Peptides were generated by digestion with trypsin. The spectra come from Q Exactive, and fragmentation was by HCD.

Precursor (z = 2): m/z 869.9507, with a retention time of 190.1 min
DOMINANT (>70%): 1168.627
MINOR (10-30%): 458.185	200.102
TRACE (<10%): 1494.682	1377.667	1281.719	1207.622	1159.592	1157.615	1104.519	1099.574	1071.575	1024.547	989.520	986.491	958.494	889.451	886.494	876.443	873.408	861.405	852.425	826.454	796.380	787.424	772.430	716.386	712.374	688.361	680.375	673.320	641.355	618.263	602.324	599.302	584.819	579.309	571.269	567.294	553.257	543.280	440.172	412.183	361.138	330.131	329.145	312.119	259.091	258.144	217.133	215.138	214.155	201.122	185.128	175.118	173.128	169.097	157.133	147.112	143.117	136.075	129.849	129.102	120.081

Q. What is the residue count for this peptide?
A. The peptide has 16 residues.

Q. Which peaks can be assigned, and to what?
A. 157.133 is int(AL-CO); 175.118 is y1; 185.128 is int(AL); 200.102 is int(AQ); 259.091 is b2; 312.119 is b3-H2O; 329.145 is int(EAQ); 330.131 is b3; 440.172 is b4-H2O; 458.185 is b4; 553.257 is b5-H2O; 571.269 is b5; 584.819 is y11²⁺; 602.324 is y5; 641.355 is y12²⁺; 772.430 is y7; 958.494 is y9; 1071.575 is y10; 1168.627 is y11; 1281.719 is y12

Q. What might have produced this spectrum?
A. EEAQIPLGEAVNEALR
Confidence in the match: 99%
Other contenders: none